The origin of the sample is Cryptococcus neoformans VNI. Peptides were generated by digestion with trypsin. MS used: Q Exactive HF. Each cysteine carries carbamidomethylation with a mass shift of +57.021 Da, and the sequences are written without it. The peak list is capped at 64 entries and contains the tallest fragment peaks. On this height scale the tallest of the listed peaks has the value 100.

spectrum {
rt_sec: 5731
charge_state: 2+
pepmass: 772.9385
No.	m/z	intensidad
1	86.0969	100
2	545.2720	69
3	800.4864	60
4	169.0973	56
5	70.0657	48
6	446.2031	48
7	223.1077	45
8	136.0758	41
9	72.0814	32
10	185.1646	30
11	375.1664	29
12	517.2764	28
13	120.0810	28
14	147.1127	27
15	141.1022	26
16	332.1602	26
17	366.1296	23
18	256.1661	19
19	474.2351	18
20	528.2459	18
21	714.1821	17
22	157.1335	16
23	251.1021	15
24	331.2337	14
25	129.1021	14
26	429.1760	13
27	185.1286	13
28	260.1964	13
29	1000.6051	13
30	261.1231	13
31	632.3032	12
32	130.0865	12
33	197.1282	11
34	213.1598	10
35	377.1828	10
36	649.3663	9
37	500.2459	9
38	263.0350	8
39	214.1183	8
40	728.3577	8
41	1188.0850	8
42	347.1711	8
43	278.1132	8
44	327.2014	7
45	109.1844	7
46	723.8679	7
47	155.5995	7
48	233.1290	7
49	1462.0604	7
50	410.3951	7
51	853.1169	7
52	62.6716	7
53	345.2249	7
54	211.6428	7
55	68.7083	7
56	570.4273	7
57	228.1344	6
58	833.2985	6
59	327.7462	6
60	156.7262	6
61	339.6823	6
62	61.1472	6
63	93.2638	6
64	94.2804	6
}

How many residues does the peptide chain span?
15 amino acid residues.

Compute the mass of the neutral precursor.
Neutral mass = 2 × (m/z − 1.00728) = 1543.862 Da.

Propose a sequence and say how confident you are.
APYNVSLPTASIALK 0.99

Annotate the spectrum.
70.0657: immonium P
72.0814: immonium V
86.0969: immonium L/I
129.1021: y1-H2O+
130.0865: y1-NH3+
136.0758: immonium Y
141.1022: a2+
147.1127: y1+
157.1335: IA-CO internal
169.0973: b2+
185.1286: IA internal
214.1183: NV internal
233.1290: PY-CO internal
260.1964: y2+
261.1231: PY internal
278.1132: YN internal
331.2337: y3+
332.1602: b3+
375.1664: PYN internal
377.1828: YNV internal
429.1760: b4-NH3+
446.2031: b4+
474.2351: PYNV internal
517.2764: a5+
528.2459: b5-NH3+
545.2720: b5+
632.3032: b6+
728.3577: b7-NH3+
800.4864: y8+
1000.6051: y10+